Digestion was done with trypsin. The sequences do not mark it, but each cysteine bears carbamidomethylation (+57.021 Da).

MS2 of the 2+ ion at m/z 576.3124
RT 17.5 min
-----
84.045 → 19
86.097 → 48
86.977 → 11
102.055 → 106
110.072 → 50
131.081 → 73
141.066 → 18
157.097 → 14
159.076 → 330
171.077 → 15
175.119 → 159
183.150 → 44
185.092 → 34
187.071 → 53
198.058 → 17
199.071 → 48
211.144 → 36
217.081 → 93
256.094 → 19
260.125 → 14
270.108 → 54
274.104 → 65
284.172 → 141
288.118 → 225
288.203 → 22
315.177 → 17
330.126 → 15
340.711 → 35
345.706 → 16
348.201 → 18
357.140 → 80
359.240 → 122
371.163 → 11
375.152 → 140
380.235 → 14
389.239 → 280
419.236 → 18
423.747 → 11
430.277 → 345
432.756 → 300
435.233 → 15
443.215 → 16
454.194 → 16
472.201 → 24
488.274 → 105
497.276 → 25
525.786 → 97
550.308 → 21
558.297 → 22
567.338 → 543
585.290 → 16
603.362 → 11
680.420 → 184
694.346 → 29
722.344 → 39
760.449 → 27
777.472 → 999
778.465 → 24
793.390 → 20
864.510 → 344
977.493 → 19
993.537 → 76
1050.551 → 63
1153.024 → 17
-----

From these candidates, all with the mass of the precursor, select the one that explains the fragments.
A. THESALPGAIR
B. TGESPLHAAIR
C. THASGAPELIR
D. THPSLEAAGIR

Result: B, TGESPLHAAIR. Matched b and y ions: 7 for A, 23 for B, 5 for C and 5 for D.

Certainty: 99%
Assignments: imm(E-H2O) = 84.045 | imm(L/I) = 86.097 | imm(E) = 102.055 | imm(H) = 110.072 | a2 = 131.081 | b2-H2O = 141.066 | internal SP-CO = 157.097 | b2 = 159.076 | y1 = 175.119 | internal PL-CO = 183.150 | internal SP = 185.092 | internal GE = 187.071 | internal ES-H2O = 199.071 | internal PL = 211.144 | internal ES = 217.081 | internal GES-H2O = 256.094 | a3 = 260.125 | b3-H2O = 270.108 | internal GES = 274.104 | y5++ = 284.172 | b3 = 288.118 | y2 = 288.203 | y6++ = 340.711 | internal PLH = 348.201 | b4-H2O = 357.140 | y3 = 359.240 | b4 = 375.152 | y7++ = 389.239 | internal PLHA = 419.236 | y8-H2O++ = 423.747 | y4 = 430.277 | y8++ = 432.756 | internal SPLH = 435.233 | b5-H2O = 454.194 | b5 = 472.201 | y9-H2O++ = 488.274 | y9++ = 497.276 | y10++ = 525.786 | y5-NH3 = 550.308 | y5 = 567.338 | b6 = 585.290 | internal PLHAAI = 603.362 | y6 = 680.420 | a7 = 694.346 | b7 = 722.344 | y7-NH3 = 760.449 | y7 = 777.472 | b8 = 793.390 | y8 = 864.510 | b10 = 977.493 | y9 = 993.537